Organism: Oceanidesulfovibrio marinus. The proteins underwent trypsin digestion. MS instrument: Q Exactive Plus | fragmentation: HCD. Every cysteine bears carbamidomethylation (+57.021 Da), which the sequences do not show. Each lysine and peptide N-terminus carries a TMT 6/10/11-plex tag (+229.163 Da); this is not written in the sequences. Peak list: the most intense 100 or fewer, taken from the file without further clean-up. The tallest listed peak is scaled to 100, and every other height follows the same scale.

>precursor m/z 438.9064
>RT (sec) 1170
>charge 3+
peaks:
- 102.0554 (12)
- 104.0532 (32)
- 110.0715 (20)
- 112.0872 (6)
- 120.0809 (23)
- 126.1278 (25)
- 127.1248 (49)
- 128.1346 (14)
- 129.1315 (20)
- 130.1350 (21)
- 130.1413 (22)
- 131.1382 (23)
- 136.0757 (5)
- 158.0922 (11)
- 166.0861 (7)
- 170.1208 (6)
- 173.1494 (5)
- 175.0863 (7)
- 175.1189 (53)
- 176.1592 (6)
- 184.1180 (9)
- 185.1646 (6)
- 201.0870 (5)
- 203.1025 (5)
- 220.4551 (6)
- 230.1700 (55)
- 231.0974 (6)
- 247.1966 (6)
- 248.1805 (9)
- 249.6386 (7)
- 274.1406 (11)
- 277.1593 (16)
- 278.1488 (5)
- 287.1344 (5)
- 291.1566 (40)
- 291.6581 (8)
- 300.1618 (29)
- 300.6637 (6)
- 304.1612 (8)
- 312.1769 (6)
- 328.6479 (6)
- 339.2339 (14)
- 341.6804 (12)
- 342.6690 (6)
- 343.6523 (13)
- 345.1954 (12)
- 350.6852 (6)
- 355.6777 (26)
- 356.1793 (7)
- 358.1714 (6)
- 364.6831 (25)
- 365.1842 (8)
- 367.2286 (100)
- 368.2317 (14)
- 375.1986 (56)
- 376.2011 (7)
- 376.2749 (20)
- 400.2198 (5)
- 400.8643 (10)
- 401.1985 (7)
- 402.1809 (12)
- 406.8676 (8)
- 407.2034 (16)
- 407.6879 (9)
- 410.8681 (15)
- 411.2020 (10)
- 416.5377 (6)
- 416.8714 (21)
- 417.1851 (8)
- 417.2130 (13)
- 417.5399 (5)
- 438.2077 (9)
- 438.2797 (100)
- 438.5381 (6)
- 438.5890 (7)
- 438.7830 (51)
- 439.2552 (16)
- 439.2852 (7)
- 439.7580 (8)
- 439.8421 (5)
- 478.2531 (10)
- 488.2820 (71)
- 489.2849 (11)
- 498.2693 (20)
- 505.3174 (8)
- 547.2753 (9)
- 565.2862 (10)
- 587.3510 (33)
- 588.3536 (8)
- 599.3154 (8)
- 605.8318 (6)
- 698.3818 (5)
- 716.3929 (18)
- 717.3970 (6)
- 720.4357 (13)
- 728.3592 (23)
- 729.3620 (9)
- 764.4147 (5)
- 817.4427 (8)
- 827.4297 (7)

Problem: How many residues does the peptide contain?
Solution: 9 residues long.

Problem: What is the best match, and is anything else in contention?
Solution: {"HMTEVLAER": "99%"}

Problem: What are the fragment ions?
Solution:
  102.06 imm(E)
  104.05 imm(M)
  110.07 imm(H)
  112.09 imm(R-17)
  126.13 tag reporter
  127.12 tag reporter
  128.13 tag reporter
  129.13 tag reporter
  130.14 tag reporter
  130.14 tag reporter
  131.14 tag reporter
  158.09 y1-17
  175.12 y1
  184.12 b1(2+)
  201.09 AE internal
  203.10 TE-28 internal
  230.17 intact tag
  231.10 TE internal
  249.64 b2(2+)
  287.13 y2-17
  291.16 b3-18(2+)
  291.66 b3-18(2+) isotope
  300.16 b3(2+)
  300.66 b3(2+) isotope
  304.16 y2
  339.23 a1
  355.68 b4-18(2+)
  356.18 b4-18(2+) isotope
  358.17 y3-17
  364.68 b4(2+)
  365.18 b4(2+) isotope
  367.23 b1
  368.23 b1 isotope
  375.20 y3
  376.20 y3 isotope
  400.22 y7-18(2+)
  488.28 y4
  489.28 y4 isotope
  498.27 b2
  587.35 y5
  588.35 y5 isotope
  599.32 b3
  698.38 y6-18
  716.39 y6
  717.40 y6 isotope
  728.36 b4
  729.36 b4 isotope
  817.44 y7
  827.43 b5